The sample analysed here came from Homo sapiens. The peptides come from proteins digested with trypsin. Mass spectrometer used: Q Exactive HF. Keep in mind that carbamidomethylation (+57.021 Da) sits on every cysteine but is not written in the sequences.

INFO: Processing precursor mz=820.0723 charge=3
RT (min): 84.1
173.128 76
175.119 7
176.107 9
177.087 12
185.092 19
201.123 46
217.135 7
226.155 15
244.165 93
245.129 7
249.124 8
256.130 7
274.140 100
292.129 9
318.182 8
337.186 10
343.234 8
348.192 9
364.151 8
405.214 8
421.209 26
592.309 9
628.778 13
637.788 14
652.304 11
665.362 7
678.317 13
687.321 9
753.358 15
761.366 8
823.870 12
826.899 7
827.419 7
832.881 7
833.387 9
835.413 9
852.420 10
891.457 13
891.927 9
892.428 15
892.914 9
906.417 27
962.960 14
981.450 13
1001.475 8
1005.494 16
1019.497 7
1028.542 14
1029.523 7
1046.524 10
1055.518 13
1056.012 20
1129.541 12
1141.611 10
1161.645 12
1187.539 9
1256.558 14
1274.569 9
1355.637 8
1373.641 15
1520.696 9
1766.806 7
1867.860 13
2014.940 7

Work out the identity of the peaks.
y2 177.09 | y3 274.14 | y4 421.21 | b9 1001.48 | b11 1187.54 | b12 1274.57 | b12 2+ 637.79 | b13 1373.64 | b13 2+ 687.32 | b14 1520.70 | b16 2+ 832.88 | b17 2+ 906.42 | b18 2+ 962.96 | b19 2+ 1019.50 | y3-H2O 256.13 | b12-H2O 1256.56 | b12-H2O 2+ 628.78 | b13-H2O 1355.64 | b13-H2O 2+ 678.32 | b16-H2O 2+ 823.87 | internal-FSG 292.13 | internal-GFL 318.18 | internal-SGFL 405.21 | b16 2+ 13C 833.39

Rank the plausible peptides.
KGHIYQ(+0.98)GSEADSVFSGFLIFPSA [high, 85%]